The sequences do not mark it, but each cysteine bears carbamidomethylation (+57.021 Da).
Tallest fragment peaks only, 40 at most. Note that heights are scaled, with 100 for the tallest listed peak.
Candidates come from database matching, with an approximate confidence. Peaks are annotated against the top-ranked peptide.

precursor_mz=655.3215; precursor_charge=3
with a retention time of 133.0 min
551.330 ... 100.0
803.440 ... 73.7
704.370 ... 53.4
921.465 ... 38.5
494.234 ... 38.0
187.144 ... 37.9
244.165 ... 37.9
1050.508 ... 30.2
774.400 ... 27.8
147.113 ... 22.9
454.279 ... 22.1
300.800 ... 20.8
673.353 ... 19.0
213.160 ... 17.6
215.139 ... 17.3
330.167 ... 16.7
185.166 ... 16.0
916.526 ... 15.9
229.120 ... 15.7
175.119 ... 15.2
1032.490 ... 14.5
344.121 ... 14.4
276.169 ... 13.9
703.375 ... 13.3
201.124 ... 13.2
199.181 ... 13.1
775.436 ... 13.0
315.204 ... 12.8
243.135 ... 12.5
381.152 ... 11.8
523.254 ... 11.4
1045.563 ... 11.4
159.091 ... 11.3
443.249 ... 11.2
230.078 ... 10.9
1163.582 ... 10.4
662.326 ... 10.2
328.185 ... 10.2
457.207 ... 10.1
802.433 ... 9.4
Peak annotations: y1 147.113, a2 187.144, y2-NH3 201.124, b2 215.139, b3 330.167, b4 443.249, y5 523.254
Possible sequences:
#1 TIDLVVYGDFNGFSAM(+15.99)AK (confidence 0.90)
Mods: oxidation on M16
Molecular formula: C89H134N20O28S
Bonds covered: 5 of 17
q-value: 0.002
Precursor neutral mass: 1962.943 Da

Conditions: The sample under study is from Rattus norvegicus. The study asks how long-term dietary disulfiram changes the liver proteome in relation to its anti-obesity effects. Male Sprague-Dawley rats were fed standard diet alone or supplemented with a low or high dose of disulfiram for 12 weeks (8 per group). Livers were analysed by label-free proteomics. Sample details: strain: Sprague-Dawley; material: liver; treatment: disulfiram; dose: 100 mg/kg body weight; medium: standard diet; time: 12 weeks. The proteins were cleaved with trypsin. The mass spectrometer used was Q Exactive, with HCD as the fragmentation method.